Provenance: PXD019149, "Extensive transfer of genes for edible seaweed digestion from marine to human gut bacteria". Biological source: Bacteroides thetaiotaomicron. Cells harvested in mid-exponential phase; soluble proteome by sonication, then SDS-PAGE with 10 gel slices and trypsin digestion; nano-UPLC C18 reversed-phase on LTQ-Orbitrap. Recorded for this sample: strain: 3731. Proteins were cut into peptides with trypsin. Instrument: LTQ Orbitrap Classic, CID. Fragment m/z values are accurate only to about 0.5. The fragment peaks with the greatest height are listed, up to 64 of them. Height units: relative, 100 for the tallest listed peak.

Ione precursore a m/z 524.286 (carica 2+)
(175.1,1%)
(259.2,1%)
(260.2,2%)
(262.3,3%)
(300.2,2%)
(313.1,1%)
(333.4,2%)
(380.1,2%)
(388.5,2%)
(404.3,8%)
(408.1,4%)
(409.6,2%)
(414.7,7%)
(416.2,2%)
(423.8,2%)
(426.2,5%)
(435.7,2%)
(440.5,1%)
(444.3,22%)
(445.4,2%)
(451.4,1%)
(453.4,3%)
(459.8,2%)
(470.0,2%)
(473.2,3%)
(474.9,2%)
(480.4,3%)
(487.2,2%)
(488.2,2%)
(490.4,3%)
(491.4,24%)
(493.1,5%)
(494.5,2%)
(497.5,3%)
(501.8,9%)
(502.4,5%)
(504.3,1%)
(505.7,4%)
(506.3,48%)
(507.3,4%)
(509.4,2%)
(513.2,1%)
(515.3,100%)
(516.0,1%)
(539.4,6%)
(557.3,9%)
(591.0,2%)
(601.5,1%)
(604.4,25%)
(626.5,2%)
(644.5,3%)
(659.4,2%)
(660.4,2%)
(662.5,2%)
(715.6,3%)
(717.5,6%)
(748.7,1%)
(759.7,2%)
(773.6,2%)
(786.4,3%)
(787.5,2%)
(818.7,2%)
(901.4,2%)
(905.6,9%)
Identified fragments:
262.3 → y(2) +DK
333.4 → y(3) +A
404.3 → y(4) +A
491.4 → y(5) +S
604.4 → y(6) +L
717.5 → y(7) +L
818.7 → y(8) +T
905.6 → y(9) +S
453.4 → y(9)++
444.3 → b(5)
557.3 → b(6) +L
644.5 → b(7) +S
715.6 → b(8) +A
901.4 → b(10) +AD
426.2 → b(5)-H2O
539.4 → b(6)-H2O
515.3 → prec-H2O++
445.4 → b(5) iso1
Suggested sequence: AASTLLSAADK
Confidence: high, 99%
Modified residues: none; Elemental formula: C44H78N12O17; Calculated mass: 1046.5608 Da; Explained intensity: 59%; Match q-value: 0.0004; Measured neutral mass: 1046.557 Da; Order not fixed by the main ion series: none